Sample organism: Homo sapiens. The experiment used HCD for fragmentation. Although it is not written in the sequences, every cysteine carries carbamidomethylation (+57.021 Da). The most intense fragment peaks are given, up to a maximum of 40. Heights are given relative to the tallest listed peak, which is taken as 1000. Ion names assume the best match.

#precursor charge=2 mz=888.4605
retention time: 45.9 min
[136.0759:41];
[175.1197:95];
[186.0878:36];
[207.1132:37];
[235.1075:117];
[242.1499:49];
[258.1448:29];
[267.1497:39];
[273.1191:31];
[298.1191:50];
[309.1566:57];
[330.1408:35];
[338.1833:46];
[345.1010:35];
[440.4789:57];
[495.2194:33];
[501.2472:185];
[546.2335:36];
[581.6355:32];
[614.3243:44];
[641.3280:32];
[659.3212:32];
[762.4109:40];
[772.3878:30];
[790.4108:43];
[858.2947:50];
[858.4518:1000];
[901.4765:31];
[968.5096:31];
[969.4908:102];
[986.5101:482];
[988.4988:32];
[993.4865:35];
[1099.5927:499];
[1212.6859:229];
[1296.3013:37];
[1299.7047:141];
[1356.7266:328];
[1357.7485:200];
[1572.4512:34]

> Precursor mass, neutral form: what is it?
(m/z − 1.00728) × 2 = 1774.906 Da.

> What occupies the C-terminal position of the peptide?
Arginine, i.e. R.

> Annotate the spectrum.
{"y6": 858.4518, "y8": 1099.5927, "y7": 986.5101, "y11": 1356.7266, "y9": 1212.6859, "y3": 501.2472, "y10": 1299.7047, "b2": 235.1075, "y7-NH3": 969.4908, "y1": 175.1197, "internal-LQ": 242.1499, "y2": 338.1833, "y4": 614.3243, "b8": 790.4108, "immonium Y": 136.0759, "y13-H2O(2+)": 762.4109, "a2": 207.1132, "internal-GQ": 186.0878, "b6-H2O": 546.2335, "internal-SGQG": 330.1408, "b7-H2O": 659.3212, "internal-SGQ": 273.1191, "b8-H2O": 772.3878, "internal-GSL": 258.1448}

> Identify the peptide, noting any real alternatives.
1. FSGQGSLLQPFIYYR: 0.99

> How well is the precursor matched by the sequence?
theoretical_mz=888.4594; error=+1.2 ppm.

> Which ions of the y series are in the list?
y1, y2, y3, y4, y6, y7, y8, y9, y10 and y11.